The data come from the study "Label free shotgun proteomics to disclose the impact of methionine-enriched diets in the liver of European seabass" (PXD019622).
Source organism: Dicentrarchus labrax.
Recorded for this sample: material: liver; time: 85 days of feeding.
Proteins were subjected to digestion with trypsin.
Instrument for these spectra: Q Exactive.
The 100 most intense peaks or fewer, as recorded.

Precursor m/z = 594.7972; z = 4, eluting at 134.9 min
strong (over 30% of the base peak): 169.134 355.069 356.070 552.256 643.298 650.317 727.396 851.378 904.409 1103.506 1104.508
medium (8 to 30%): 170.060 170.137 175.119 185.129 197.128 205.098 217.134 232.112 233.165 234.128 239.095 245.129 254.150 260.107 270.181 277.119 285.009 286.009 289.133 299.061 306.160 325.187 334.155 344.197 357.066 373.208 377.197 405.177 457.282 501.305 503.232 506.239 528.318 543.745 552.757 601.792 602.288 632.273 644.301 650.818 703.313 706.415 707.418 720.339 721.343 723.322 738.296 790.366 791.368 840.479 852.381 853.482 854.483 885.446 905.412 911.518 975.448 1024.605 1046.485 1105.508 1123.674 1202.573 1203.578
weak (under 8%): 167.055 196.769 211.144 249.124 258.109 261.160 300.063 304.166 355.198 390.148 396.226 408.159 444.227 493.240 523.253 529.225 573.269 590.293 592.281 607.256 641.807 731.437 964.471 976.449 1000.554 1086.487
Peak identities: y1 175.119; y2 306.160; y3 377.197; y4 506.239; y5 643.298; y6 790.366; y7 904.409; y8 975.448; y9 1046.485; y10 1103.506; y10++ 552.256; y11 1202.573; y11++ 601.792; y12++ 650.317; b2 185.129; b4 444.227; b5 573.269; b6 720.339; b7 851.378; b8 964.471; y2-NH3 289.133; y10-NH3 1086.487; y10-NH3++ 543.745; y12-NH3++ 641.807; b6-NH3 703.313; parent-H2O++++ 590.293; internal PVG 254.150; internal PVGA 325.187; internal EFM-H2O 390.148; internal PVGAA 396.226; internal QEF 405.177; internal EFM 408.159; y10++ M+1 552.757; y11++ M+1 602.288; y5 M+1 644.301; y12++ M+1 650.818; b6 M+1 721.343; y6 M+1 791.368; b7 M+1 852.381; y7 M+1 905.412; y8 M+1 976.449; y10 M+1 1104.508; y10 M+2 1105.508; y11 M+1 1203.578
Peptide: LAMQEFMILPVGAANFHEAMR
Estimated probability: 0.99
Next best: none
Share of listed intensity explained: 50% | Order not shown by the fragments: L1-A2, M3-Q4